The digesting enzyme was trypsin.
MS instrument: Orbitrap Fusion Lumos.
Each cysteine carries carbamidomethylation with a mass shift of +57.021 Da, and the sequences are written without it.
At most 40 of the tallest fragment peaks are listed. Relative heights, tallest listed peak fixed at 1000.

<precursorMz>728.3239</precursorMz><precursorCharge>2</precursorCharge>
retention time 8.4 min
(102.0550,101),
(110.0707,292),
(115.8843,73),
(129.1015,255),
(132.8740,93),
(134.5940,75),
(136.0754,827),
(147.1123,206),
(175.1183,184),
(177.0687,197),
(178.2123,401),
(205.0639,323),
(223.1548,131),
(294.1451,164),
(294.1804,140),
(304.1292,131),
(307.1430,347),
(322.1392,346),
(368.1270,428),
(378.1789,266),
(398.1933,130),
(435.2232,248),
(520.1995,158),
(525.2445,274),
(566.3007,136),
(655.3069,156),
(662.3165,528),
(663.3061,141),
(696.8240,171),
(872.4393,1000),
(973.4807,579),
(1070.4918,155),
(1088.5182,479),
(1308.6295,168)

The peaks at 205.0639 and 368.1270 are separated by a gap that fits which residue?
The residue mass of tyrosine (Y) is 163.0633, which matches the gap of 163.0631.

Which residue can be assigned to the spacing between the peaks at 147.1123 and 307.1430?
The observed gap, 160.0307, agrees with the residue mass of cysteine (C) with carbamidomethylation, 160.0306.

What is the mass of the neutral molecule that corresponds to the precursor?
Mass (neutral) 1454.633 Da, computed as (m/z − 1.00728) × 2.

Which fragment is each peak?
110.07 Imm-H, 129.10 y1-H2O, 136.08 Imm-Y, 147.11 y1, 177.07 a2, 205.06 b2, 304.13 b3-CH4SO, 307.14 y2, 368.13 b3, 378.18 y3, 520.20 b5-CH4SO, 525.24 y4, 662.32 y5, 872.44 y7, 973.48 y8, 1070.49 y9-H2O, 1088.52 y9

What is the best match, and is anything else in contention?
M(+15.99)GYDTPLHFACK
Probability: 99%

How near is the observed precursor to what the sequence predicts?
Computed m/z 728.3234, giving +0.7 ppm error.

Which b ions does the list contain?
b2 and b3.

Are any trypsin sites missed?
No missed cleavages.